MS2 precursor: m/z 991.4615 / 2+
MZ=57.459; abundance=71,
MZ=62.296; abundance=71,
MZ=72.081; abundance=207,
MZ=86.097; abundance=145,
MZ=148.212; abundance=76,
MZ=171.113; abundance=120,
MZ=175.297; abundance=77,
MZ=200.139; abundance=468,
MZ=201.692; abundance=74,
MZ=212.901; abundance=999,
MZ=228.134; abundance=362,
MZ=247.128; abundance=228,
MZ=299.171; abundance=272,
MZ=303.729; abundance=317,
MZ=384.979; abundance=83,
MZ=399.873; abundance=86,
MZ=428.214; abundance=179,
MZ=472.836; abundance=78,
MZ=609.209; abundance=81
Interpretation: NIAEPTMAYQGTQATSAVE - 60%
Precursor neutral mass: 1980.908 Da
Assigned peaks:
200.14  a2
228.13  b2
299.17  b3
247.13  y2
72.08  immonium V
428.21  b4
86.10  immonium L/I
171.11  internal AV

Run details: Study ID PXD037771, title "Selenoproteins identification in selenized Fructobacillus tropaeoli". The sample was sourced from Fructobacillus tropaeoli. Peptides were generated by digestion with trypsin. The instrument was Q Exactive HF, and the fragmentation method was HCD.